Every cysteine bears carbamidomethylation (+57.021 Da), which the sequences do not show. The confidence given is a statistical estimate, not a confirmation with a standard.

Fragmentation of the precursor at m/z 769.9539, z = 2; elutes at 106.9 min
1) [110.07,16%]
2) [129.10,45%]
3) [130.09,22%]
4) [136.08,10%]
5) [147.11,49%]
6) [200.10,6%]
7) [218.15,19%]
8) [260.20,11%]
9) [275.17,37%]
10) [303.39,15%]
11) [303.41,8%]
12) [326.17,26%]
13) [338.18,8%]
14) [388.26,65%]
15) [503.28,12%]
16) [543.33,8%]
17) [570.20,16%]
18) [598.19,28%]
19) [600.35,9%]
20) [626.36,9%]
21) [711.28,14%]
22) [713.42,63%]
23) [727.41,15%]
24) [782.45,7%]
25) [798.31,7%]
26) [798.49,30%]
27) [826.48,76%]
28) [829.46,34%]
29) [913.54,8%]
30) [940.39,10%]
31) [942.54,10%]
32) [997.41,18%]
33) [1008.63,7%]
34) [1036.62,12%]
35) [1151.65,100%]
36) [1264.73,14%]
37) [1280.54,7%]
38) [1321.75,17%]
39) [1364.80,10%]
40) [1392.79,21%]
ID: AREVGLTVPLDLGAK
Confidence: near certain
Could also be: none found
Modified residues: none | Formula: C68H119N19O21 | Mass error: +6.8 ppm | Matched intensity: 73% | Bond coverage: 8 of 14 | Measured neutral mass: 1537.893 Da
Annotated peaks:
1151.65: b11
826.48: b8
388.26: y4
713.42: y7
147.11: y1
129.10: y1-H2O
275.17: y3
798.49: a8
326.17: internal PLD
130.09: y1-NH3
1392.79: b14
218.15: y2
1321.75: b13
727.41: b7
1264.73: b12
503.28: y5
1036.62: b10
1364.80: a14
626.36: b6
913.54: y9
1008.63: a10

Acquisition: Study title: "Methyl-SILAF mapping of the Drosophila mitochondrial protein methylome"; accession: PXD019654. The sample was sourced from Drosophila melanogaster. Proteins were subjected to digestion with trypsin. The spectra were recorded with HCD fragmentation.